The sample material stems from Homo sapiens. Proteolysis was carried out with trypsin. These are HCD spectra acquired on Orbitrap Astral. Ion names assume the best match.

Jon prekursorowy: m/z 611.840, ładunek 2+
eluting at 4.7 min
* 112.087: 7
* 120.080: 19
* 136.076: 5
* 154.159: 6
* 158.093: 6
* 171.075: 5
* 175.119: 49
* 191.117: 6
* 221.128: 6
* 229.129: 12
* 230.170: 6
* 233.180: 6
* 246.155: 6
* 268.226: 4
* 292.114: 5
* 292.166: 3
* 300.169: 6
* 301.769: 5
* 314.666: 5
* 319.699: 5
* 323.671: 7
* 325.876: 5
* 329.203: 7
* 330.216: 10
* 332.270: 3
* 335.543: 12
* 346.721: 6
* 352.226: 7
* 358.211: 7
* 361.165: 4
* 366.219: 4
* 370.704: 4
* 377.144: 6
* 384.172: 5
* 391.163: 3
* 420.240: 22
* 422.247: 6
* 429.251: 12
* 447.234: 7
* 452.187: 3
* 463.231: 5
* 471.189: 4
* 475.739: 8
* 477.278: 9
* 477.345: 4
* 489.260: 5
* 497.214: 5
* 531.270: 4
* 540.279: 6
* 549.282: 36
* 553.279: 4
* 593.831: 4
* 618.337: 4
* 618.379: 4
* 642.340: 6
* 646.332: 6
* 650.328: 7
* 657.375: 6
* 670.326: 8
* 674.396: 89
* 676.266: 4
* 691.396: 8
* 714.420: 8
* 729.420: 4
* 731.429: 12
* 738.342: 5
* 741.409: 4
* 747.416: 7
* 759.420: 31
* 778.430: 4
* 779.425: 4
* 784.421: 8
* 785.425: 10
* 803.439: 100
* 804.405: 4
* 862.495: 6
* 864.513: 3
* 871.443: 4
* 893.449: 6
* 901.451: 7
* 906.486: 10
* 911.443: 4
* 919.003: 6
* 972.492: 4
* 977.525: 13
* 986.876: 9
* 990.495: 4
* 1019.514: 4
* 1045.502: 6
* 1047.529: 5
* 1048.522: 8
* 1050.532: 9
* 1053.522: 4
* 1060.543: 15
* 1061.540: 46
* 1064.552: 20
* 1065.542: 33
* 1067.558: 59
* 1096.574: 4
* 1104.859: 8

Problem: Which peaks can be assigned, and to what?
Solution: [(175.119, "y1"), (246.155, "y2"), (674.396, "y6"), (803.439, "y7"), (420.240, "b1"), (549.282, "b2"), (646.332, "b3"), (759.420, "b4"), (906.486, "b5"), (977.525, "b6"), (158.093, "y1-NH3"), (229.129, "y2-NH3"), (300.169, "y3-NH3"), (447.234, "y4-NH3"), (657.375, "y6-NH3"), (785.425, "y7-H2O"), (531.270, "b2-H2O"), (741.409, "b4-H2O"), (618.337, "a3"), (358.211, "int PLF"), (429.251, "int PLFA"), (112.087, "imm. R-NH3"), (120.080, "imm. F")]

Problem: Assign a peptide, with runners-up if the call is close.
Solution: [TMTpro]-DEPLFAAR
Certainty: firm, 99%

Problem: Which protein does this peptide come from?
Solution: Inositol 1,4,5-trisphosphate-gated calcium channel ITPR2 (ITPR2, Q14571), residues 2510 to 2517.